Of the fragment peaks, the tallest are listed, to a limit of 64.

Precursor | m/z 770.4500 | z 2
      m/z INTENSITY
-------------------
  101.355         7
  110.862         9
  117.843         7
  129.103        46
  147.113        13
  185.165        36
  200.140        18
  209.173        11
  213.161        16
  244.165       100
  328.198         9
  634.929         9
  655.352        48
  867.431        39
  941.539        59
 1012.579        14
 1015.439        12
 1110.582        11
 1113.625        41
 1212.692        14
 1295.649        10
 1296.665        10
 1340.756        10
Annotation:
b2 200.140
b3 328.198
y8 941.539
y9 1012.579
y10 1113.625
y11 1212.692
y12 1340.756
Rank 1: AKQVTAPELNSIIR [90%]
PTMs: none
Elemental formula: C67H118N20O21
Mass error: +4.8 ppm
Explained intensity: 30%
Cleavages seen: 5 of 13
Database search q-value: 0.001
Protein: TLE family member 5 (TLE5, Q08117)
Position in protein: 111-124
Taxon: Homo sapiens
Residues the ladder does not order: A1-K2, P7-R14

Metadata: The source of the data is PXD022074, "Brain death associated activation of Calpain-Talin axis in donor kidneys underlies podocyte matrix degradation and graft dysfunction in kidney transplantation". organism=Homo sapiens. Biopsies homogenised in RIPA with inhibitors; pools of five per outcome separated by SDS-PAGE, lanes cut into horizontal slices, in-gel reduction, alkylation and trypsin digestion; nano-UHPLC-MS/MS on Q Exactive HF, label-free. The sample: run type: fraction series; material: kidney cortex biopsy, pooled; fraction: gel slice 20. Protein digestion was performed with trypsin. The measurements were made on Q Exactive HF.